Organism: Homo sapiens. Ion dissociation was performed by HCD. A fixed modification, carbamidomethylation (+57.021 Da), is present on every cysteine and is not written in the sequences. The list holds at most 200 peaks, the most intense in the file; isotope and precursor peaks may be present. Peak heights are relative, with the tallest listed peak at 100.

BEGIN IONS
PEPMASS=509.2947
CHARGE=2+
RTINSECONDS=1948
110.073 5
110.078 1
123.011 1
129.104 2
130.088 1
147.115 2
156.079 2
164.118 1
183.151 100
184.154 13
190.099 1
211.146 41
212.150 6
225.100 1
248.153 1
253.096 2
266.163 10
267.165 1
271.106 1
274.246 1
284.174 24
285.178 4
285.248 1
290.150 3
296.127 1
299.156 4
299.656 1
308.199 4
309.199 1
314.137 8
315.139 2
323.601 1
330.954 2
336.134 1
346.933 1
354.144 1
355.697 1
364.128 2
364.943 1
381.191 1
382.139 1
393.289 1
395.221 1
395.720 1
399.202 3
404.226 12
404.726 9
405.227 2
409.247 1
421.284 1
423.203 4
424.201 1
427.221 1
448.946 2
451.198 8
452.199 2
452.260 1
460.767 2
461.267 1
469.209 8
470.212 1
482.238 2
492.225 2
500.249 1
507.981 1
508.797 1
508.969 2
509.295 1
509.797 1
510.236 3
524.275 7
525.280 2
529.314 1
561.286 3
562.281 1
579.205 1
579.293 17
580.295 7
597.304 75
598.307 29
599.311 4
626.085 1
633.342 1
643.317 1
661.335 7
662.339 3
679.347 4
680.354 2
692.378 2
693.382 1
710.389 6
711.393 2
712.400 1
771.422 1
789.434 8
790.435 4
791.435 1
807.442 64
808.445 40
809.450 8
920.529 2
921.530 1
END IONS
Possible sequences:
* PLPLPTDHK, 0.99
Modifications: none | Protein: Forkhead box protein S1 (FOXS1, O43638) | Protein positions: 288-296 | Measured neutral mass: 1016.575 Da | Residues whose order the peaks leave open: none
Matched peaks:
- y1, 147.12
- y2, 284.17
- y3, 399.20
- y4, 500.25
- y5, 597.30
- y5^2+, 299.16
- y6, 710.39
- y6^2+, 355.70
- y7, 807.44
- y7^2+, 404.23
- y8, 920.53
- y8^2+, 460.77
- b2, 211.15
- b3, 308.20
- b4, 421.28
- y1-18, 129.10
- y1-17, 130.09
- y2-18, 266.16
- y3-18, 381.19
- y4-18, 482.24
- y5-18, 579.29
- y5-18^2+, 290.15
- y6-18, 692.38
- y7-18, 789.43
- y7-18^2+, 395.22
- a2, 183.15
- a4, 393.29
- parent^2+, 509.30
- internal-DH-28, 225.10
- internal-DH, 253.10
- internal-PTD-18, 296.13
- internal-PTD, 314.14
- internal-TDH-18, 336.13
- internal-TDH, 354.14
- internal-PLPT, 409.25
- internal-LPTD, 427.22
- internal-PTDH, 451.20
- internal-PLPTD, 524.28
- internal-PLPTDH, 661.34
- immonium H, 110.07
- a2 isotope, 184.15
- b2 isotope, 212.15
- y2-18 isotope, 267.17
- y2 isotope, 285.18
- y5^2+ isotope, 299.66
- internal-PTD isotope, 315.14
- y7^2+ isotope, 404.73
- y7^2+ 2nd isotope, 405.23
- internal-PTDH isotope, 452.20
- y8^2+ isotope, 461.27
- parent^2+ isotope, 509.80
- internal-PLPTD isotope, 525.28
- y5-18 isotope, 580.30
- y5 isotope, 598.31
- y5 2nd isotope, 599.31
- internal-PLPTDH isotope, 662.34
- y6-18 isotope, 693.38
- y6 isotope, 711.39
- y6 2nd isotope, 712.40
- y7-18 isotope, 790.44
- y7-18 2nd isotope, 791.44
- y7 isotope, 808.45
- y7 2nd isotope, 809.45
- y8 isotope, 921.53